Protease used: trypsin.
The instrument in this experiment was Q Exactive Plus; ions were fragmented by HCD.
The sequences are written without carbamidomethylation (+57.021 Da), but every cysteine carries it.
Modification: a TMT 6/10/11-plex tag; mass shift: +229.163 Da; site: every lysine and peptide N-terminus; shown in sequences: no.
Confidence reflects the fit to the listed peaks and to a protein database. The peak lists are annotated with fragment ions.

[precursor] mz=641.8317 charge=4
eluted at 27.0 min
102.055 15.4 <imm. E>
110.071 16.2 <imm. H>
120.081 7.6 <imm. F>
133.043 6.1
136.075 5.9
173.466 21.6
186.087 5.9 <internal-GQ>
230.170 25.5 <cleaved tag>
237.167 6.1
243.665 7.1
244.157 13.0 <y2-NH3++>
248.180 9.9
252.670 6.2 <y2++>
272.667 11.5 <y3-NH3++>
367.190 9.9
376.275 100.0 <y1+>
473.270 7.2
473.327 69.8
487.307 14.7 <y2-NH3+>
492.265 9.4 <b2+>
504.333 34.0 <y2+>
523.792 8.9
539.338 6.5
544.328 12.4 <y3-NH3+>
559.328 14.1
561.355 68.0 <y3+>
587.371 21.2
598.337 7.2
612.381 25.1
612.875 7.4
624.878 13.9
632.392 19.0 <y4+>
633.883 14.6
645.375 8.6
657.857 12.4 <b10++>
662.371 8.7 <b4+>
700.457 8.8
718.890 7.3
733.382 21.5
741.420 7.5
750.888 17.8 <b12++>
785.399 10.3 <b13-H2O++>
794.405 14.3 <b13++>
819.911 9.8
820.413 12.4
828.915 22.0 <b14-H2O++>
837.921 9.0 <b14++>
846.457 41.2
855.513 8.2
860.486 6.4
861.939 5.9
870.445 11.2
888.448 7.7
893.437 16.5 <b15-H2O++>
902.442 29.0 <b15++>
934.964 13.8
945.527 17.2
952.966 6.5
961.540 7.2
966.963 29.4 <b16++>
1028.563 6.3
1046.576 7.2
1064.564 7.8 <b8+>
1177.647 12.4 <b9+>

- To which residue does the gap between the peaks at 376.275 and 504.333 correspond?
  gap=128.058; residue=glutamine (Q); residue mass=128.059

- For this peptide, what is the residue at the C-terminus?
  Lysine, K.

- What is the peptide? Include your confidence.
  FDLGALM(ox)ALHGESSEEAGQK
Match confidence: 99%

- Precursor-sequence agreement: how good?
  Since the calculated m/z is 641.8321, the error works out to -0.7 ppm.

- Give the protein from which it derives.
  Small ribosomal subunit protein eS1 (RPS1, G0S7T8, Chaetomium thermophilum), residues 223 to 242.

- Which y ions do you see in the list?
  y1, y2, y3 and y4.